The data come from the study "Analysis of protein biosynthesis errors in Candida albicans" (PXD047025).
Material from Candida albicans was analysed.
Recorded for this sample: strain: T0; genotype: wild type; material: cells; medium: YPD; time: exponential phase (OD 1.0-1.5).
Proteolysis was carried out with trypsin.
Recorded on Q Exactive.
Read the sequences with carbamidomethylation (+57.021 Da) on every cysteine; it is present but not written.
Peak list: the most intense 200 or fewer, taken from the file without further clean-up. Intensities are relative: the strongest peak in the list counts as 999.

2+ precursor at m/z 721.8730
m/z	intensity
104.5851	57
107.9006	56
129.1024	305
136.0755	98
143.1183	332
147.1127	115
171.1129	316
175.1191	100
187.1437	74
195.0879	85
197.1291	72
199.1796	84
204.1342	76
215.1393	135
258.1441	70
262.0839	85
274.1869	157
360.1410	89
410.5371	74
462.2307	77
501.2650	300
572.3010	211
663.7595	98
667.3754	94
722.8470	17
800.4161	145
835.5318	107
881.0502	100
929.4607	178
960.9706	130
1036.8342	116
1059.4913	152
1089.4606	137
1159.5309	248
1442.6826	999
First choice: AVLTEEIDAPEQK
How sure: 99%
Formula: C62H103N15O24
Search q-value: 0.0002
Protein match: rRNA-processing protein EFG1 (CAALFM_C504910WA, Q5AK42)
Marked peaks: 143.1183 a2+, 171.1129 b2+, 129.1024 y1-H2O+, 501.2650 y4+, 1159.5309 y10+, 572.3010 y5+, 929.4607 y8+, 800.4161 y7+, 147.1127 y1+, 360.1410 int TEE, 258.1441 y2-NH3+